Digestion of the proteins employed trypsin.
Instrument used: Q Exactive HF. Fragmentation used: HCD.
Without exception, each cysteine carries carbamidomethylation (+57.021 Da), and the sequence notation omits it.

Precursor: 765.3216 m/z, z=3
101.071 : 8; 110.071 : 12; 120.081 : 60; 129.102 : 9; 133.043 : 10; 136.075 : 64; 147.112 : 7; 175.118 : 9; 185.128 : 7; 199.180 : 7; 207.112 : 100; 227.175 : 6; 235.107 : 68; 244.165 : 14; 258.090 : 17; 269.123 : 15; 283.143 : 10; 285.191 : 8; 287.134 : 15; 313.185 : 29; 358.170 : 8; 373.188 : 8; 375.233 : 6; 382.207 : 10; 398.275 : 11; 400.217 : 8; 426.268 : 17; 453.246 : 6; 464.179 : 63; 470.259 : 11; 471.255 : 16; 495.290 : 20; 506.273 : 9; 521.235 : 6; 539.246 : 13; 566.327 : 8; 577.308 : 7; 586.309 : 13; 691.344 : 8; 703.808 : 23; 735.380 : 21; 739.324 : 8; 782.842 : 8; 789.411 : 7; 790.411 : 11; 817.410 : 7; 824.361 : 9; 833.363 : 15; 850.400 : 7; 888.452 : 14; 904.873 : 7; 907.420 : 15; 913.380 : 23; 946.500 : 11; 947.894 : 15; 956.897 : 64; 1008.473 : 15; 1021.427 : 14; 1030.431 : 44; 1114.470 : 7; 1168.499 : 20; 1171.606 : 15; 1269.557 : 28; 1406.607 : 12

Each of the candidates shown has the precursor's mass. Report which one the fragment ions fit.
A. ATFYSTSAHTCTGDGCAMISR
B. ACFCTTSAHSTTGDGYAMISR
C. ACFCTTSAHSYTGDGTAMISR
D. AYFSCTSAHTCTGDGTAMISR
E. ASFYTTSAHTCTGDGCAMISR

D - AYFSCTSAHTCTGDGTAMISR.

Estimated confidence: 99%
What each peak is: 175.118 (y1+), 375.233 (y3+), 506.273 (y4+), 577.308 (y5+), 735.380 (y7+), 850.400 (y8+), 907.420 (y9+), 1008.473 (y10+), 1168.499 (y11+), 1269.557 (y12+), 1406.607 (y13+), 703.808 (y13++), 739.324 (y14++), 782.842 (y15++), 833.363 (y16++), 913.380 (y17++), 956.897 (y18++), 1030.431 (y19++), 235.107 (b2+), 824.361 (y16-H2O++), 904.873 (y17-NH3++), 947.894 (y18-H2O++), 1021.427 (y19-H2O++), 207.112 (a2+), 110.071 (immonium H), 120.081 (immonium F), 133.043 (immonium C(cam)), 136.075 (immonium Y)